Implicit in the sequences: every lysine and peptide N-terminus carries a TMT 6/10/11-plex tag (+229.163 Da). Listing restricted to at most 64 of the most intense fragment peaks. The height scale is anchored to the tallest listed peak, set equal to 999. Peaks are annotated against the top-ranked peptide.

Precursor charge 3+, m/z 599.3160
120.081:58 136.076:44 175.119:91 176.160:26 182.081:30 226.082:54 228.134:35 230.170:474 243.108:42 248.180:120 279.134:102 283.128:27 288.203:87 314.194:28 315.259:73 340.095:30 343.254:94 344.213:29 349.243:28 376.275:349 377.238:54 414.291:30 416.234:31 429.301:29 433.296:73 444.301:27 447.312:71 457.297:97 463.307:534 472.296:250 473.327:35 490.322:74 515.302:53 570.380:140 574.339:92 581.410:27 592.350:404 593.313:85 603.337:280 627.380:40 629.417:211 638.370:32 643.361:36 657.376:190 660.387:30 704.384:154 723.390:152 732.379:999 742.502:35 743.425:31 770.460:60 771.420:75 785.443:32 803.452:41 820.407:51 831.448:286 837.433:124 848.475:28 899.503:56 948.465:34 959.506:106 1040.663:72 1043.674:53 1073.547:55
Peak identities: 376.275 (y1 +K) | 463.307 (y2 +S) | 592.350 (y3 +E) | 723.390 (y4 +M) | 837.433 (y5 +N) | 343.254 (b1 +I) | 472.296 (b2 +E) | 603.337 (b3 +M) | 732.379 (b4 +E) | 831.448 (b5 +V) | 959.506 (b6 +Q) | 1073.547 (b7 +N) | 574.339 (y3-H2O) | 820.407 (y5-NH3) | 948.465 (y6-NH3) | 315.259 (a1) | 444.301 (a2) | 704.384 (a4) | 803.452 (a5) | 593.313 (parent-H2O+++) | 228.134 (int VQ) | 243.108 (int QN) | 230.170 (whole tag)
Call: IEMEVQNMESK
Confidence in the match: 99%
Molecular formula: C70[13C]8H132N16[15N]2O25S2 | Precursor error: +0.0 ppm | Explained intensity: 66% | Protein match: Bruchpilot, isoform N (brp, A0ACD4DAP6) | Position in protein: 1602-1612 | Stretches of unproven order: none
Apparently also in the isolation window: GGLLPVGK [z=2] - 344.213 (b2) | 433.296 (y2) | 457.297 (b3) | 570.380 (b4) | 629.417 (y4) | 742.502 (y5)

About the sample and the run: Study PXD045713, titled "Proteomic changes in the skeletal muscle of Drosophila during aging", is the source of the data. Organism(s): Drosophila melanogaster. Sample conditions: run type: fraction series; strain: w1118; material: thorax (skeletal muscle), male; mixed conditions: age 1 week and 8 weeks; fraction: 10. The protein sample was treated with trypsin for digestion. The fragmentation method was HCD, and the measurements were made on Orbitrap Fusion.